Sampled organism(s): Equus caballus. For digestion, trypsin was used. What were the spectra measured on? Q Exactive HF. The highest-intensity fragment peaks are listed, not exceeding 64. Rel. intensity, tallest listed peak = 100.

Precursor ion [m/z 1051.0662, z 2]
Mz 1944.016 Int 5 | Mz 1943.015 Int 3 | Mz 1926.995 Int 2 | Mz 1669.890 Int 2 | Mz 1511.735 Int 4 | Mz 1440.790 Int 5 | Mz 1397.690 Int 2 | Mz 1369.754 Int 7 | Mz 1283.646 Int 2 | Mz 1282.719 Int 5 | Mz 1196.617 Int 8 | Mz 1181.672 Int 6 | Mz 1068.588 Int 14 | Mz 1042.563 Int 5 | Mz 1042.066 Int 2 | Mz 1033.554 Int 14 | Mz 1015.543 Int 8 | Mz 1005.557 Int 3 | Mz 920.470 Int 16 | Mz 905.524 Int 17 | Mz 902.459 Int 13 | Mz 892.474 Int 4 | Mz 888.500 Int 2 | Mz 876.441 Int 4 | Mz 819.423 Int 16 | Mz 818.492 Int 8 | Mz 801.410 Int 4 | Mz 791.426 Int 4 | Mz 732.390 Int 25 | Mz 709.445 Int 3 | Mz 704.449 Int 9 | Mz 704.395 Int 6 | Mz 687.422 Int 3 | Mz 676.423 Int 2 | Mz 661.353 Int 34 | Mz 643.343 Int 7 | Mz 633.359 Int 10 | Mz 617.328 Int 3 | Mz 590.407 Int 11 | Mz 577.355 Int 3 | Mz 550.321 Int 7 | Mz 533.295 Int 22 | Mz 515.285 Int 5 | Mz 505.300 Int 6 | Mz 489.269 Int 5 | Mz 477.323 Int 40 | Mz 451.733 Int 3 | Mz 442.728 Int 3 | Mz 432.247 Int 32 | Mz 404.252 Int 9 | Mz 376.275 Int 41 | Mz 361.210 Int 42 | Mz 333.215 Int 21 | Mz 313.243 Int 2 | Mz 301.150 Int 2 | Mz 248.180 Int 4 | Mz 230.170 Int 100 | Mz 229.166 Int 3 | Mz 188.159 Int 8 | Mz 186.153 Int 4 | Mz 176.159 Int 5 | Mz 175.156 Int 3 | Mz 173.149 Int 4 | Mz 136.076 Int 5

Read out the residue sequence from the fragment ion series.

Precursor (2+) at m/z 1051.0662: neutral mass 2100.118 Da.

The y series is read from the C-terminus and starts from water plus a proton (19.018):
y1 376.275: +357.257 = K(+229.16)
y2 477.323: +101.048 = T
y3 590.407: +113.084 = L/I
y4 704.449: +114.042 = N
y5 818.492: +114.043 = N
y6 905.524: +87.032 = S
y7 1068.588: +163.064 = Y
y8 1181.672: +113.084 = L/I
y9 1282.719: +101.047 = T
y10 1369.754: +87.035 = S
y11 1440.790: +71.036 = A
y13 1669.890: +229.100 = a gap, perhaps Q + T
End of the y ladder to MH+: 431.24 = a gap, perhaps A + M, or C + V, or D + S, after taking off the terminal +229.16

For the b series, read from the N-terminus and start from a proton (1.007):
b1 361.210: +360.203 = M with the terminal +229.16
b2 432.247: +71.037 = A
b3 533.295: +101.048 = T
b4 661.353: +128.058 = Q
b5 732.390: +71.037 = A
b6 819.423: +87.033 = S
b7 920.470: +101.047 = T
b8 1033.554: +113.084 = L/I
b9 1196.617: +163.063 = Y
b10 1283.646: +87.029 = S
b11 1397.690: +114.044 = N
b12 1511.735: +114.045 = N
MH+ - H2O - last b ion: 571.38 = a stretch of undetermined residues

The assignment is (tmt)-MATQASTLYSNNITK(tmt), and calculation gives its mass as 2100.129 Da. The steps do not tell L from I, so the letters chosen there are not shown by the ladders.

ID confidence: 99%
Assignments: imm(Y) (136.08), whole tag (230.17), int(ATQ) (301.15), a1 (333.22), b1 (361.21), y1 (376.28), a2 (404.25), b2 (432.25), y2 (477.32), a3 (505.30), b3-H2O (515.29), b3 (533.30), y3 (590.41), a4 (633.36), b4-H2O (643.34), b4 (661.35), y4-NH3 (687.42), a5 (704.40), y4 (704.45), b5 (732.39), a6 (791.43), b6-H2O (801.41), y5 (818.49), b6 (819.42), y6-NH3 (888.50), a7 (892.47), b7-H2O (902.46), y6 (905.52), b7 (920.47), a8 (1005.56), b8-H2O (1015.54), b8 (1033.55), precursor-H2O(2+) (1042.07), precursor-NH3(2+) (1042.56), y7 (1068.59), y8 (1181.67), b9 (1196.62), y9 (1282.72), b10 (1283.65), y10 (1369.75), b11 (1397.69), y11 (1440.79), b12 (1511.74), y13 (1669.89)